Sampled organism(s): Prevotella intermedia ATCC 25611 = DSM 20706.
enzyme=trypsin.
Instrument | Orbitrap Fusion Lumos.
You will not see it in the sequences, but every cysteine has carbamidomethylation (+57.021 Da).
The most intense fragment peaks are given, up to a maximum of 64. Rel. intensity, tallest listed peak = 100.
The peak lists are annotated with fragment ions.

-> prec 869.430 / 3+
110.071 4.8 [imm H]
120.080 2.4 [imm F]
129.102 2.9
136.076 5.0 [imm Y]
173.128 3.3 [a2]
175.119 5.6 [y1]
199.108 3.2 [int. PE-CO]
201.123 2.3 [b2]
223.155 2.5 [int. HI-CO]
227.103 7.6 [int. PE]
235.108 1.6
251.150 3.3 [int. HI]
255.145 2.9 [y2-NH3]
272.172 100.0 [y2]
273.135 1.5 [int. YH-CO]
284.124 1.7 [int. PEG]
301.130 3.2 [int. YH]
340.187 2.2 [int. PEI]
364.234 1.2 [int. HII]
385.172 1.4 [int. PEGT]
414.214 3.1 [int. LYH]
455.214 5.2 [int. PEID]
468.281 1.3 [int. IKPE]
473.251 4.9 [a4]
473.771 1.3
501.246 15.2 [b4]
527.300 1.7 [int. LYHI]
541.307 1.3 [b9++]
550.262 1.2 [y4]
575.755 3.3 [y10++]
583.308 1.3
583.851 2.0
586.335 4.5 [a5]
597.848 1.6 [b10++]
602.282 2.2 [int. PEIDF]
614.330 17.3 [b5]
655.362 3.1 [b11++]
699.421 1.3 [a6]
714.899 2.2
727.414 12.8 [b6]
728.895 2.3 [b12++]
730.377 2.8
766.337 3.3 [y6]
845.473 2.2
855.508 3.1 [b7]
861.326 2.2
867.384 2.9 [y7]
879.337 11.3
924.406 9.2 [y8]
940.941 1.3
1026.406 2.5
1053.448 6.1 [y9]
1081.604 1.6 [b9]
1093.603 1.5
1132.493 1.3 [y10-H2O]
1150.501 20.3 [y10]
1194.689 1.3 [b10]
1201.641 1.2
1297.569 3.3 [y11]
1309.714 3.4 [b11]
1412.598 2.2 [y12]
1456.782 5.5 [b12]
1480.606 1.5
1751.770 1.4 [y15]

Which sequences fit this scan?
1. SLYHIIKPEIDFPEGTSEYDPR [confident]

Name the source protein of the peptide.
DUF1015 domain-containing protein (CTM62_02790, A0A2D3L5B7), residues 43 to 64; the same sequence is also encoded elsewhere (other genes: 8).

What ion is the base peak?
m/z 272.172 is y2: the last 2 residues (PR), charge 1+.

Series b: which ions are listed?
b2, b4, b5, b6, b7, b9, b10, b11 and b12.